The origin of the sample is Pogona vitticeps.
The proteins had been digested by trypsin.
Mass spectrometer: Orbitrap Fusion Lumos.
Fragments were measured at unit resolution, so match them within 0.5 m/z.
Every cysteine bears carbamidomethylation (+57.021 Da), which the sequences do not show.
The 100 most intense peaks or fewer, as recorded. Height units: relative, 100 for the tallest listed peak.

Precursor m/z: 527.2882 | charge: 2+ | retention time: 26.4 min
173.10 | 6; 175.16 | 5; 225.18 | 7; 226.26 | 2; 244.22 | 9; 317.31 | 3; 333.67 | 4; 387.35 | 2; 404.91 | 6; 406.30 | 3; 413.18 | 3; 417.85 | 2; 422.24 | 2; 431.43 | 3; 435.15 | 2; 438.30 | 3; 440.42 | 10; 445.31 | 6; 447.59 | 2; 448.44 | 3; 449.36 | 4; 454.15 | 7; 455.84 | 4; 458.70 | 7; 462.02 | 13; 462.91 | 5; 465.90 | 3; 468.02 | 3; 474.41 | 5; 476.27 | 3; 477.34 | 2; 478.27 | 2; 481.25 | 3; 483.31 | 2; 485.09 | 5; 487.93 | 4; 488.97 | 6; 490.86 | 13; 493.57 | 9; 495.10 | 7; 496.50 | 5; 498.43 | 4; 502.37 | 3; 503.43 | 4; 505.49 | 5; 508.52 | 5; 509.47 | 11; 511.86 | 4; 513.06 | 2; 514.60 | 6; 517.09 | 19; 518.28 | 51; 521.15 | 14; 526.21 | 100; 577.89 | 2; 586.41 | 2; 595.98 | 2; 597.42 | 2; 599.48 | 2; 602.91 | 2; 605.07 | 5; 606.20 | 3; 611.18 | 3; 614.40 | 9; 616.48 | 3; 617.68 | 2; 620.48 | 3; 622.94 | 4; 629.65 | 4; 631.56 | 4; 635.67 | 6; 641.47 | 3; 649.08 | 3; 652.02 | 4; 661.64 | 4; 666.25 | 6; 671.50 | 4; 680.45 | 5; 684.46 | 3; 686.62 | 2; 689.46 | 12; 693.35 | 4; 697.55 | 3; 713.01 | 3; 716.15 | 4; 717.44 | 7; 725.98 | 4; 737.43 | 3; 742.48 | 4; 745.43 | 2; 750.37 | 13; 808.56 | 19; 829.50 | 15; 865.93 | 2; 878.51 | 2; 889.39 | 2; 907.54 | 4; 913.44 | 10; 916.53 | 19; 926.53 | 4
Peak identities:
317.31: y3 +GIK
614.40: y6 +PAE
742.48: y7 +K
829.50: y8 +S
916.53: y9 +S
225.18: b2 +HS
737.43: b7
907.54: b9 +GI
422.24: b4-H2O
889.39: b9-H2O
518.28: prec-H2O++
Leading candidate: HSSKPAEGIK, very high
Modified residues: none
Calculated mass: 1052.5615 Da
Matched intensity: 18%
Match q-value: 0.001
Protein match: Protein piccolo isoform X3 (PCLO, A0ABM5GGW9)
Location: 4770-4779
Protein's organism: Pogona vitticeps
Order taken from the database: P5-E7, G8-I9